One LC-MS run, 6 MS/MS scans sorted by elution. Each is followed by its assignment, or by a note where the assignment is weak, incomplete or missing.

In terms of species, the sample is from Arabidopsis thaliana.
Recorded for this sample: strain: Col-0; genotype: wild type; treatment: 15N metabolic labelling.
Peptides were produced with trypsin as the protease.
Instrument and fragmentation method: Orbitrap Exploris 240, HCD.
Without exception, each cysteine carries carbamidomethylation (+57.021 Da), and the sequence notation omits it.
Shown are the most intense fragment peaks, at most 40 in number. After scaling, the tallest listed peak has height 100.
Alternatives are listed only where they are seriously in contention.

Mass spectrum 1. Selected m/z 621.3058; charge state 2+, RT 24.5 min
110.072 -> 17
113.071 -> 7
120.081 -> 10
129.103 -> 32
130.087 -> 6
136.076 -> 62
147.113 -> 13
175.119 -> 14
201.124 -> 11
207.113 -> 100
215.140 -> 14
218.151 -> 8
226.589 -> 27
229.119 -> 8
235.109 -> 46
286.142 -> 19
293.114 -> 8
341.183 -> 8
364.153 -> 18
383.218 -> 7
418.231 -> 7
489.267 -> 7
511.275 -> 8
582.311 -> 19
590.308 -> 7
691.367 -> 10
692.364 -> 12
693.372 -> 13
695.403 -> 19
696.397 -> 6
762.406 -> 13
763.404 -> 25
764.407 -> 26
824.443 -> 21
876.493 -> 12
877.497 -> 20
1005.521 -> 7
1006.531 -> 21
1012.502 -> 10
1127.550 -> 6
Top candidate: LDGMELAQHAR via the M+1 peak
Estimated confidence: 90%
Other candidates: none
Measured neutral mass: 1240.597 Da (M+1 peak)
Labelled peaks: 110.072 [immonium H], 175.119 [y1], 201.124 [a2], 229.119 [b2], 286.142 [b3], 383.218 [y3], 511.275 [y4], 582.311 [y5], 695.403 [y6], 824.443 [y7], 1012.502 [y9]

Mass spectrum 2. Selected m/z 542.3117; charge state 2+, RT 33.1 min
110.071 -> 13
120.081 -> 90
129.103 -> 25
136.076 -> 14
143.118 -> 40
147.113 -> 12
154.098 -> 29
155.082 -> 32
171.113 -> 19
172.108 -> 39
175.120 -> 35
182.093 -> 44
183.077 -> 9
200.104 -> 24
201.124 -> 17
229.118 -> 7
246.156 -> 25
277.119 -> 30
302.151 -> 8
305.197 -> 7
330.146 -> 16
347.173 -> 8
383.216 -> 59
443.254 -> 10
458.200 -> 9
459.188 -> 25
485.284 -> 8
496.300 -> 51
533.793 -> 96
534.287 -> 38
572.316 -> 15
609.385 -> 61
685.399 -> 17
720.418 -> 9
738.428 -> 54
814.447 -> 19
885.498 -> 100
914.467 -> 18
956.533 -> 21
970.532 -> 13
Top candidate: IGVQ(+0.98)LSPNVR
Estimated confidence: 95%
Other candidates: none
Error: +0.4 ppm | Measured neutral mass: 1082.609 Da
Labelled peaks: 143.118 [a2], 171.113 [b2], 175.120 [y1], 485.284 [y4], 572.316 [y5], 685.399 [y6], 814.447 [y7], 970.532 [y9]

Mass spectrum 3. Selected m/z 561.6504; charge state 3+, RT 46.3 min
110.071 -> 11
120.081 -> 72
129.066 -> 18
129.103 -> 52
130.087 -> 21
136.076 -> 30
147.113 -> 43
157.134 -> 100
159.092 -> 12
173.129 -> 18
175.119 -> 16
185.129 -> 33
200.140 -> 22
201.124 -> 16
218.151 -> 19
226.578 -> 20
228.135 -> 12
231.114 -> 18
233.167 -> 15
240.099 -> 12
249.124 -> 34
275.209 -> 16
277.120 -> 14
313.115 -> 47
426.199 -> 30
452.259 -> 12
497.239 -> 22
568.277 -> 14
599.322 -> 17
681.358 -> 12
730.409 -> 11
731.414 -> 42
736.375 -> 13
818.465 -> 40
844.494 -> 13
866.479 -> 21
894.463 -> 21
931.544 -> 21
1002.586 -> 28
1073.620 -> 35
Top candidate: ALD(-18.01)SQIAALSEDIVKK
Estimated confidence: 65%
Other candidates: ALDS(-18.01)QIAALSEDIVKK, 20%; anything else, 15%
Localization is not certain.
Measured neutral mass: 1681.929 Da
Labelled peaks, assuming the first: 129.103 [y1-H2O], 130.087 [y1-NH3], 147.113 [y1], 157.134 [a2], 185.129 [b2], 275.209 [y2], 313.115 [int D(-18.01)SQ], 426.199 [int LD(-18.01)SQ], 497.239 [b5], 681.358 [b7], 818.465 [y7], 931.544 [y8], 1002.586 [y9], 1073.620 [y10]

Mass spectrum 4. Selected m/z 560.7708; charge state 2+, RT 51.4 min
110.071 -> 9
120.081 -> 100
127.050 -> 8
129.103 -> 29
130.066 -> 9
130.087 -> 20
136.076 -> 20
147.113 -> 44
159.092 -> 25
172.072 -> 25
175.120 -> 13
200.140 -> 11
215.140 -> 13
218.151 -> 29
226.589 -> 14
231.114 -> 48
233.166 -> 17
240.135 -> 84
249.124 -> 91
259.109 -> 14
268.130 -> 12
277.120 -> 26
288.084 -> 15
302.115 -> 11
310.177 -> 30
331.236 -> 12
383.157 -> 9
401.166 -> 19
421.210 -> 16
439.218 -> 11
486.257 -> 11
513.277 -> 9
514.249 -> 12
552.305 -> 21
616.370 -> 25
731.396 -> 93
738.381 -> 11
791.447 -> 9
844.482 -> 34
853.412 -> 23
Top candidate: D(-18.01)GIDWLEYK
Estimated confidence: 85%
Other candidates: anything else, 15%
Error: +3.0 ppm | Measured neutral mass: 1119.527 Da
Labelled peaks: 127.050 [a2], 129.103 [y1-H2O], 130.087 [y1-NH3], 136.076 [immonium Y], 147.113 [y1], 159.092 [immonium W], 240.135 [a3], 268.130 [b3], 310.177 [y2], 383.157 [b4], 421.210 [y3-H2O], 439.218 [y3], 552.305 [y4], 738.381 [y5], 853.412 [y6]

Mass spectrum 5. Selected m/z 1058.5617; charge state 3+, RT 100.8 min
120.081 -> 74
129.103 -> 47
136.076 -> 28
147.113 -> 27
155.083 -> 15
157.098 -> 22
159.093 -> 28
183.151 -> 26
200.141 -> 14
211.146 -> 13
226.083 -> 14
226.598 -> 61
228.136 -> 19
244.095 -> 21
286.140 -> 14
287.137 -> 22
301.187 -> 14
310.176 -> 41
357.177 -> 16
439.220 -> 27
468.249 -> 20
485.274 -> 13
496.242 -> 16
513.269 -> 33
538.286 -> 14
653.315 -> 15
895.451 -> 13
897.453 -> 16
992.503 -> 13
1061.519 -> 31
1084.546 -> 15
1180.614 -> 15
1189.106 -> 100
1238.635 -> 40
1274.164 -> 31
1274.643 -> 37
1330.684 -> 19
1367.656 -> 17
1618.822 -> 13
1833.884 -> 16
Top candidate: GVENLLAVPISFVSEHIETLEEIDVEYK via the M+1 peak
Estimated confidence: 99%
Other candidates: none
Measured neutral mass: 3172.663 Da (M+1 peak)
Labelled peaks: 120.081 [immonium F], 129.103 [a2], 136.076 [immonium Y], 147.113 [y1], 157.098 [b2], 183.151 [int PI-CO], 200.141 [int NL-CO], 211.146 [int PI], 226.083 [int EN-H2O], 228.136 [int NL], 244.095 [int EN], 286.140 [b3], 310.176 [y2], 357.177 [int ENL], 439.220 [y3], 485.274 [a5], 496.242 [b5-NH3], 513.269 [b5], 538.286 [y4], 653.315 [y5], 895.451 [y7], 1189.106 [y20++], 1238.635 [y10], 1274.164 [y22++], 1330.684 [y23++], 1367.656 [y11], 1833.884 [y15]

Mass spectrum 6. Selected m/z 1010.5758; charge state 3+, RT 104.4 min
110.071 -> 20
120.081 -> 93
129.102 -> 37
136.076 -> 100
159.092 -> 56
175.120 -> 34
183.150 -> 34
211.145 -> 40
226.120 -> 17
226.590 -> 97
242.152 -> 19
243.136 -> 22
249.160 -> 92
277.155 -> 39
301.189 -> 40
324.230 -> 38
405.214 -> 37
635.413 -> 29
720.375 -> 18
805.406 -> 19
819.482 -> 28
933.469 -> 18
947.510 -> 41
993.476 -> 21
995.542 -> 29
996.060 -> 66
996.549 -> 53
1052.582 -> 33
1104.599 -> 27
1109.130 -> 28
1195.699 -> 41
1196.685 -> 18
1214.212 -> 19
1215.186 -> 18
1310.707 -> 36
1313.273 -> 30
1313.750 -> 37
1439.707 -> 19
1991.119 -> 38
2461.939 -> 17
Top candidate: YIQPTPILLPIN(+0.98)ILEDFTKPLSLSFR
Estimated confidence: 85%
Other candidates: anything else, 15%
Error: +5.5 ppm | Measured neutral mass: 3028.706 Da
Labelled peaks: 120.081 [immonium F], 136.076 [immonium Y], 175.120 [y1], 183.150 [int PI-CO], 211.145 [int PI], 226.120 [int QP], 242.152 [int IQ], 243.136 [int LE], 249.160 [a2], 277.155 [b2], 324.230 [int PIL], 405.214 [b3], 635.413 [int PTPILL], 720.375 [y12++], 819.482 [y7], 947.510 [y16++], 996.060 [y17++], 1052.582 [y18++], 1109.130 [y19++], 1195.699 [y10], 1214.212 [y21++], 1310.707 [y11], 1313.273 [y23++], 1991.119 [y17]